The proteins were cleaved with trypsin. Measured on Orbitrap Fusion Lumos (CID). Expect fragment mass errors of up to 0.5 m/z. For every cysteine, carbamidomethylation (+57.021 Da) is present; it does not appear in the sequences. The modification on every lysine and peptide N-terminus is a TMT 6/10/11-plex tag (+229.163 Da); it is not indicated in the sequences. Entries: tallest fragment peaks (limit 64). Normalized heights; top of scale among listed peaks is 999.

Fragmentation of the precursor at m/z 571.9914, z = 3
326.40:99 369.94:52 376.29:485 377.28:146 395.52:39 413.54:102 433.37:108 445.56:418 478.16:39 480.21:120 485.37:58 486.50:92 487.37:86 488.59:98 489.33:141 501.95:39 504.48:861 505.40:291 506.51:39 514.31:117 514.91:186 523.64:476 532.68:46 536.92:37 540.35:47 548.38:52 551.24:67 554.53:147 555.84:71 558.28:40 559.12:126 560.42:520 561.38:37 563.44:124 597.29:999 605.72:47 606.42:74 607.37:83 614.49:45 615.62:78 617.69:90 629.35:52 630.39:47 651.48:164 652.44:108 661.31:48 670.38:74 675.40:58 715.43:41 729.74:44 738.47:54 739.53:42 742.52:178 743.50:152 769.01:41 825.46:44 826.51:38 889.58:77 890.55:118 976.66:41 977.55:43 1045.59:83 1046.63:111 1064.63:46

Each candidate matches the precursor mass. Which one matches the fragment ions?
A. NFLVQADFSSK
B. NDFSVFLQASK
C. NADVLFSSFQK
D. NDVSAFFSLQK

Candidate C, NADVLFSSFQK. Count of matched b and y ions: 3 for A, 3 for B, 13 for C and 4 for D.

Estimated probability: 99%
Interpreted peaks: 504.48 is y2, 376.29 is y1, 523.64 is b8-H2O++, 445.56 is b6++, 505.40 is y2 13C, 742.52 is b5, 651.48 is y3, 377.28 is y1 13C, 413.54 is y5++, 326.40 is y3++, 1045.59 is b8-H2O, 889.58 is b6, 738.47 is y4, 629.35 is b4, 825.46 is y5, 976.66 is b7